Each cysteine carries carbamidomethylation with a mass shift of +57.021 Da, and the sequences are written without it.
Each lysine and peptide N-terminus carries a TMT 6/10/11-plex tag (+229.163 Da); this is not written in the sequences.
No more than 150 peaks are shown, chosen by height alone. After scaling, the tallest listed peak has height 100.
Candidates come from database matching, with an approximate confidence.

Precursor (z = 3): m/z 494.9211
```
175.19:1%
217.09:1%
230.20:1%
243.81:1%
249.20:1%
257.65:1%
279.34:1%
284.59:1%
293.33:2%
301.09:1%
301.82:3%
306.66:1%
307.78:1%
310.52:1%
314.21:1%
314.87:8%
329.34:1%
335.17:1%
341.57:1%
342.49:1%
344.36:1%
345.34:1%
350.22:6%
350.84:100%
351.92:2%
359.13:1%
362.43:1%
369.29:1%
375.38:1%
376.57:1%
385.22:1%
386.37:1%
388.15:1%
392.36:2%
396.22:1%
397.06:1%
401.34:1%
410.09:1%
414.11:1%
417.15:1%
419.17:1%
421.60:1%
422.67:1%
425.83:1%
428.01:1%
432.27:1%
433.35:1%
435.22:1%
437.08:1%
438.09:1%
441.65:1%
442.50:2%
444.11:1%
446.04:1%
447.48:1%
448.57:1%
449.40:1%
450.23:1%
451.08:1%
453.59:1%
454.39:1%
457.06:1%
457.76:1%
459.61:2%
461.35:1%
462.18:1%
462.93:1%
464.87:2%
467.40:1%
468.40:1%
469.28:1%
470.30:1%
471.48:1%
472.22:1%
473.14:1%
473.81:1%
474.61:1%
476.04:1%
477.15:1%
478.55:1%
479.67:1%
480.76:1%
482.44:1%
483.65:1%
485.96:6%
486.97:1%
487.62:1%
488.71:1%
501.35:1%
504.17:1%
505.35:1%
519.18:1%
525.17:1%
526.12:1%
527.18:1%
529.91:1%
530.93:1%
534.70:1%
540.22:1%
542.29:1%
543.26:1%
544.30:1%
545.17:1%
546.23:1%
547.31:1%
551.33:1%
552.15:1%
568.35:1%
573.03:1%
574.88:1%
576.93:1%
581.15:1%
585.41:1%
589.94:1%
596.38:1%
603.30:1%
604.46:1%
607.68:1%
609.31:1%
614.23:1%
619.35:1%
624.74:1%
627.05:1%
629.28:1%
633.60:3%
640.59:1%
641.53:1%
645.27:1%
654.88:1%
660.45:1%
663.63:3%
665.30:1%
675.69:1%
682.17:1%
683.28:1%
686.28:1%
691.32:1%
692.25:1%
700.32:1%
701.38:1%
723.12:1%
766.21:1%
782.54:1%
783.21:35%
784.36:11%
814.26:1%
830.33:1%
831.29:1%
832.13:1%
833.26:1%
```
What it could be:
- RQADPGFFCR: 0.99
Elemental formula: C62[13C]4H100N19[15N]O17S | Theoretical neutral mass: 1481.7401 Da | Precursor error: +1.0 ppm | Intensity explained: 62% | Cleavages seen: 2 of 9 | Order not shown by the fragments: R1-D4, P5-G6, F7-R10
Peak annotations: 314.87 -> y4^2+; 350.84 -> b4^2+; 783.21 -> y6; 784.36 -> y6 isotope

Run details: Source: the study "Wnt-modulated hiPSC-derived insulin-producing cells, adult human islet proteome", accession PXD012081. organism=Homo sapiens. Digest: trypsin. Run on Orbitrap Fusion, fragmented with CID. Expect fragment mass errors of up to 0.5 m/z.